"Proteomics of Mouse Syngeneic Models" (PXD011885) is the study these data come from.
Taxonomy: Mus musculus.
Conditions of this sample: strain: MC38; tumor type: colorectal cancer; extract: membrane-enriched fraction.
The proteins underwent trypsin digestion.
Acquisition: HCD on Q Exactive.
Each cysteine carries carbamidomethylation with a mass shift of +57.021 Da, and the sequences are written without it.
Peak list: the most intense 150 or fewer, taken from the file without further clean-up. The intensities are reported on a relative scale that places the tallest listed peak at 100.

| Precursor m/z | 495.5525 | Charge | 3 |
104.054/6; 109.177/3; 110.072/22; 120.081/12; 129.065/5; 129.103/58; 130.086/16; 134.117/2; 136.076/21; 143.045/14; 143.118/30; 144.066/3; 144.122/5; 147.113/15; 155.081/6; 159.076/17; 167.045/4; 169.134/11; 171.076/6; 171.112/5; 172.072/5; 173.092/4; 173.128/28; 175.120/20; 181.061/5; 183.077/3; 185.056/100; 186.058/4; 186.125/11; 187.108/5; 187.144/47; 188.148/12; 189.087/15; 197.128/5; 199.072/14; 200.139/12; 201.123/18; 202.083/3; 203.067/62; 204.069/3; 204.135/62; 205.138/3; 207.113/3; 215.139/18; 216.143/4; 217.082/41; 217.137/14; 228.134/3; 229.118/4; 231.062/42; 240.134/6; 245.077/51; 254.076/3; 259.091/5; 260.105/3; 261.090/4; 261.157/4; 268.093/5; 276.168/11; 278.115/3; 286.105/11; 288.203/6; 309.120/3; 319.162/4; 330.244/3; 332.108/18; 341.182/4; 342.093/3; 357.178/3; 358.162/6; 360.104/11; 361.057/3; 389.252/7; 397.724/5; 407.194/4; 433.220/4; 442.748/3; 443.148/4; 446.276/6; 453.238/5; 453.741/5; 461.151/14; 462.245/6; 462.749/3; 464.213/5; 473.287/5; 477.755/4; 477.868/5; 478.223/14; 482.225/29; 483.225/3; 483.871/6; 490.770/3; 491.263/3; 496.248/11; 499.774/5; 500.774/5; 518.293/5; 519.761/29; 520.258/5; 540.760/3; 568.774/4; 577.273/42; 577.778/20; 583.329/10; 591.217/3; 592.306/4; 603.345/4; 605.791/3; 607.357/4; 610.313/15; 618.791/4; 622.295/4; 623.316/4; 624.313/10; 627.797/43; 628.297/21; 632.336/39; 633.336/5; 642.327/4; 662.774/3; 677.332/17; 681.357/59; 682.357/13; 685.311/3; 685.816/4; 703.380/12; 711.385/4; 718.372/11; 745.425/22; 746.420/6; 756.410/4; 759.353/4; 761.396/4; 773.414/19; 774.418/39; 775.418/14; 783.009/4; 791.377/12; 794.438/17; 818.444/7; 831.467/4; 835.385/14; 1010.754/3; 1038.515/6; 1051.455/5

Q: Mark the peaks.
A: 147.113 (y1 +K), 204.135 (y2 +G), 319.162 (y3 +D), 482.225 (y4 +Y), 681.357 (y6 +AK), 341.182 (y6++), 794.438 (y7 +I), 397.724 (y7++), 462.245 (y8++ +E), 1038.515 (y9 +D), 519.761 (y9++), 577.273 (y10++ +D), 627.797 (y11++ +T), 685.311 (y12++ +D), 231.062 (b2 +DD), 332.108 (b3 +T), 129.103 (y1-H2O), 130.086 (y1-NH3), 186.125 (y2-H2O), 187.108 (y2-NH3), 464.213 (y4-H2O), 592.306 (y5-H2O), 453.238 (y8-H2O++), 618.791 (y11-H2O++), 203.067 (a2), 342.093 (internal-DDE-H2O), 358.162 (internal-DEI), 360.104 (internal-DDE), 407.194 (internal-KYD), 461.151 (internal-TDDE), 136.076 (immonium Y), 204.069 (a2 M+1), 205.138 (y2 M+1), 462.749 (y8++ M+1), 483.225 (y4 M+1), 520.258 (y9++ M+1), 577.778 (y10++ M+1), 628.297 (y11++ M+1), 682.357 (y6 M+1), 685.816 (y12++ M+1)

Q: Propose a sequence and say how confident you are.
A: DDTDDEIAKYDGK
ID confidence: very strong, 99%